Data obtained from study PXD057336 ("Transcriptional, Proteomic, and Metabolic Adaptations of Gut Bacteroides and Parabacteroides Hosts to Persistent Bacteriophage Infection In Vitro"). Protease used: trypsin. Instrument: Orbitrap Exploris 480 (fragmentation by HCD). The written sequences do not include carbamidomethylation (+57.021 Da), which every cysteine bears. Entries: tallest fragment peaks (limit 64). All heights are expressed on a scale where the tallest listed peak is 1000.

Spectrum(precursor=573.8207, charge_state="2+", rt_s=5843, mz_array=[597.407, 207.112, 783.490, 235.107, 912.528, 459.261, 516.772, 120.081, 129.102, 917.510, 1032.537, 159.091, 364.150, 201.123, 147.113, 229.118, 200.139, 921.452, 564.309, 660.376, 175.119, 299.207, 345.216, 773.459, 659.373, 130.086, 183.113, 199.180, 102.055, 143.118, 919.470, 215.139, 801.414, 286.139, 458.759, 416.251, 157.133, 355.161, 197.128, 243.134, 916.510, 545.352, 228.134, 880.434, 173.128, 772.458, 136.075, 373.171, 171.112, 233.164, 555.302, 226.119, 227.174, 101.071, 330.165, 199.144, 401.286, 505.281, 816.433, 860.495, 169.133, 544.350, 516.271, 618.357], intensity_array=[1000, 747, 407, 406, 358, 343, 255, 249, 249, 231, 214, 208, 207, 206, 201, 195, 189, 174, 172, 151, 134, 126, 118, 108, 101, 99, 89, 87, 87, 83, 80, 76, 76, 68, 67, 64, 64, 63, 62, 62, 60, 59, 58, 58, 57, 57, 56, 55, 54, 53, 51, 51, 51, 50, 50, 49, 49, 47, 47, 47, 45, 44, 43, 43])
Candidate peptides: {"SFEWPVIIR": "99%"}
Modifications: none
Calculated mass: 1145.6233 Da
Bond coverage: 5 of 8
Peak assignments: 175.119: y1; 401.286: y3; 597.407: y5; 299.207: y5++; 783.490: y6; 912.528: y7; 235.107: b2; 364.150: b3; 207.112: a2; 169.133: PV-CO internal; 197.128: PV internal; 199.180: II-CO internal; 227.174: II internal; 102.055: immonium E; 120.081: immonium F; 159.091: immonium W